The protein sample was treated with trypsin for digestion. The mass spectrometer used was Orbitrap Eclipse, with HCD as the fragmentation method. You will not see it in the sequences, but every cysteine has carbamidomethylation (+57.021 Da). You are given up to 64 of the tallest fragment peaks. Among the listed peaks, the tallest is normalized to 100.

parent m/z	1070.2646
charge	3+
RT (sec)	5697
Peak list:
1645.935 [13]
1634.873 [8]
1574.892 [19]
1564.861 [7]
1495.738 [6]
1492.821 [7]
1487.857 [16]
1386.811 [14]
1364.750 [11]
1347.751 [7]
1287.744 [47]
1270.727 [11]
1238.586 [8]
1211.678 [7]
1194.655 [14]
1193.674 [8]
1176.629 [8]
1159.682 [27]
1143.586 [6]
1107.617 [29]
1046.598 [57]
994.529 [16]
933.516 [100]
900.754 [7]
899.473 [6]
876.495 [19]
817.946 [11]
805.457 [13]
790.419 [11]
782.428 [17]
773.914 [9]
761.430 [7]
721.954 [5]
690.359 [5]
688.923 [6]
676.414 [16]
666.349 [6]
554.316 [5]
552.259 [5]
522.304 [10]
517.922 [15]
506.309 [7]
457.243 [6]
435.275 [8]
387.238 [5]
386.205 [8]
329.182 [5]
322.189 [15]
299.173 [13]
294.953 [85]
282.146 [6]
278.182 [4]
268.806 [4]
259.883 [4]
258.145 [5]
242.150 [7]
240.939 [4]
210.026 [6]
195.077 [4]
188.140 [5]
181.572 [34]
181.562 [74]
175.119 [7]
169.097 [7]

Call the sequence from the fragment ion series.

The 3+ precursor ion, m/z 1070.2646, has neutral mass 3207.772 Da.

Start at 19.018 (water plus a proton) and follow the y series from the C-terminus:
y1 175.119: +156.101 = R
y2 322.189: +147.070 = F
y3 435.275: +113.086 = L/I
y4 506.309: +71.034 = A
y ion 676.414: +170.105 = possibly A + V, or G + L/I (order not shown)
y ion 805.457: +129.043 = E
y ion 876.495: +71.038 = A
y ion 933.516: +57.021 = G
y ion 1046.598: +113.082 = L/I
y ion 1159.682: +113.084 = L/I
y ion 1287.744: +128.062 = Q
y ion 1386.811: +99.067 = V
y ion 1487.857: +101.046 = T
y ion 1574.892: +87.035 = S
y ion 1645.935: +71.043 = A
Going from the last y ion to the whole peptide (MH+): 1562.84 = a stretch of undetermined residues

Stepping through the b ions from the N-terminus, beginning from a proton (1.007):
b ion 522.304: +521.297 = a stretch of undetermined residues
b ion 994.529: +472.225 = a stretch of undetermined residues
b ion 1107.617: +113.088 = L/I
b ion 1194.655: +87.038 = S
b ion 1364.750: +170.095 = possibly A + V, or G + L/I (order not shown)
b ion 1492.821: +128.071 = Q

Between the cleavages of b 1492.821 and y 1645.935, by the precursor mass: 71.03 = A

Partial sequence: {521.297}{472.225}LS{170.095}QAASTVQLLGAE{170.105}ALFR. Mass does not tell L from I, so L stands for either.

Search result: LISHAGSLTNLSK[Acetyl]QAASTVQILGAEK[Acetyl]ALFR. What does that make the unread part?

521.297 Da is LISHA, whose residues add up to 521.296.
472.225 Da is GSLTN, whose residues add up to 472.228.
170.095 Da is K[Acetyl], whose residues add up to 170.106.
170.105 Da is K[Acetyl], whose residues add up to 170.106.
Its calculated mass is 3207.762 Da, and the precursor gives 3207.772.

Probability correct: 90%
Ion assignments:
175.119: y1
322.189: y2
435.275: y3
506.309: y4
676.414: y5
805.457: y6
876.495: y7
933.516: y8
1046.598: y9
1159.682: y10
1287.744: y11
1386.811: y12
1487.857: y13
1574.892: y14
1645.935: y15
522.304: b5
994.529: b10
1107.617: b11
554.316: b11++
1194.655: b12
1364.750: b13
1492.821: b14
782.428: b15++
1634.873: b16
817.946: b16++
1270.727: y11-NH3
761.430: b8-H2O
1176.629: b12-H2O
773.914: b15-NH3++
242.150: internal QI
258.145: internal SK[Acetyl]
299.173: internal K[Acetyl]Q
329.182: internal LTN
386.205: internal SK[Acetyl]Q
457.243: internal SK[Acetyl]QA